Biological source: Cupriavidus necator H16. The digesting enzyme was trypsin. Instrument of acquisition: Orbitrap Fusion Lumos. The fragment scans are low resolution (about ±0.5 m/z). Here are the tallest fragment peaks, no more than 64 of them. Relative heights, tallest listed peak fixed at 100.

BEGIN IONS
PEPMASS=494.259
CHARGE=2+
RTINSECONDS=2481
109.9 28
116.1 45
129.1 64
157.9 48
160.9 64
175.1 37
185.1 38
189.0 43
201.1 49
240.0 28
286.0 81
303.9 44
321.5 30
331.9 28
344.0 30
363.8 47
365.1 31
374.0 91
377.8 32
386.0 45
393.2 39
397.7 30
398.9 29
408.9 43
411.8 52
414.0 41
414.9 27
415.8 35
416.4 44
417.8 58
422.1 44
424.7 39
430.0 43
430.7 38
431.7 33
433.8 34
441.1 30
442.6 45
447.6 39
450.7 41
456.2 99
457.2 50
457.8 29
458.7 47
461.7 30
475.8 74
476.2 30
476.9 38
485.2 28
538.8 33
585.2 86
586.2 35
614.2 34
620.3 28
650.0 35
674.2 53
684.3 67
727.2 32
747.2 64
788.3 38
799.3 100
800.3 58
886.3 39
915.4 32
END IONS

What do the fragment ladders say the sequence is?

For the precursor at m/z 494.259 in charge state 2+, the neutral mass is 986.503 Da.

y fragments, read from the C-terminus, starting with one water and one proton (19.018):
y1 175.1: +156.1 = R
y? 456.2: +281.1 = a stretch of undetermined residues
y? 585.2: +129.0 = E
y? 684.3: +99.1 = V
y? 799.3: +115.0 = D
y? 886.3: +87.0 = S
From the final y ion to the whole peptide (MH+): 101.2 = T

Reading, N- to C-terminus: TSDVE{281.1}R (unresolved stretches are given as masses).

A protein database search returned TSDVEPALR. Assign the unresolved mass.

PAL accounts for the 281.1 gap (calc. 281.174).
The peptide's calculated mass is 986.503 Da.

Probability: 0.99
Peak labels: 160.9 a2 | 175.1 y1 | 189.0 b2 | 286.0 b3-H2O | 456.2 y4 | 485.2 p-H2O^2+ | 585.2 y5 | 586.2 y5 M+1 | 684.3 y6 | 799.3 y7 | 800.3 y7 M+1 | 886.3 y8